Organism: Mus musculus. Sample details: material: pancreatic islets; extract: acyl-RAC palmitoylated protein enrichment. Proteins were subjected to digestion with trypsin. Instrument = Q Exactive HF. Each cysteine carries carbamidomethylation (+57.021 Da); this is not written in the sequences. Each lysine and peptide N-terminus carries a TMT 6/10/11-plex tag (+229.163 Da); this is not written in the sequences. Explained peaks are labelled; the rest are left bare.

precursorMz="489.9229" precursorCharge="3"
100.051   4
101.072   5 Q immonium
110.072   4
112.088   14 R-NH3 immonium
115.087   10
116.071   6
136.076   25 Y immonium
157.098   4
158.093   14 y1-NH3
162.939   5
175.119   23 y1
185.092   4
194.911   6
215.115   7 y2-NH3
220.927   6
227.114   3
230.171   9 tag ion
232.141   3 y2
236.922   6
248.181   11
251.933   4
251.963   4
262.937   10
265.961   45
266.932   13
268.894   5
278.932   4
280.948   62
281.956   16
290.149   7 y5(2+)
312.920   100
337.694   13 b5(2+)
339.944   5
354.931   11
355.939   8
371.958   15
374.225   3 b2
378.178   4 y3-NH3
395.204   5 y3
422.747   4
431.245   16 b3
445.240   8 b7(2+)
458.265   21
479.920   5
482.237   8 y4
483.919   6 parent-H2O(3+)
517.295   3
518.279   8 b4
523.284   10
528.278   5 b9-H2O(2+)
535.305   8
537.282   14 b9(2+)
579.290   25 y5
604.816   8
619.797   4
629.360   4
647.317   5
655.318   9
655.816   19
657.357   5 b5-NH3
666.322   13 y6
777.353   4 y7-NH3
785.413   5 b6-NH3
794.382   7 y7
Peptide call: GSGSRQSPSYGR - confident, 99%
Modifications: only the fixed ones | Elemental formula: C57[13C]4H99N20[15N]O21 | Mass error: +2.7 ppm | Backbone bonds with an ion: 10 of 11 | Organism: Homo sapiens | Order not fixed by the main ion series: G1-S2